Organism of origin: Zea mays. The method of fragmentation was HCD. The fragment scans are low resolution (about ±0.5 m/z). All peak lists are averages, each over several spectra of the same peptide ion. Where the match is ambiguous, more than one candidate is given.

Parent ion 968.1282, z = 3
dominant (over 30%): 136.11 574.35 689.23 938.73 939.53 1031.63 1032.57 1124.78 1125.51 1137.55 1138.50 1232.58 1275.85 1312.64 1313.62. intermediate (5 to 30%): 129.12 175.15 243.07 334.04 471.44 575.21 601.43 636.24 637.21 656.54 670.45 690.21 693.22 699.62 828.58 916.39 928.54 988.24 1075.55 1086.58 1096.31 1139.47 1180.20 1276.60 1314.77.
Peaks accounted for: y1 +R 175.15, y5 574.35, y6 +D 689.23, y8 +NI 916.39, y10 +GL 1086.58, y12 +PE 1312.64, y15++ +TNK 828.58, y17++ +GY 938.73, y18++ +V 988.24, y19++ +S 1031.63, y20++ +E 1096.31, y21++ +G 1124.78, y23++ +SQ[Deamidated] 1232.58, y24++ +S 1275.85, y22-H2O++ 1180.20, b3-H2O 334.04, b6-H2O 637.21, b18-H2O++ or b9 928.54, immonium Y 136.11, y12 iso1 1313.62
Ranking:
1) STYSSQ[Deamidated]GESVGYTNKPEGLNIDAQTVR, probability 55%
2) STYSSQGESVGYTN[Deamidated]KPEGLNIDAQTVR, probability 40%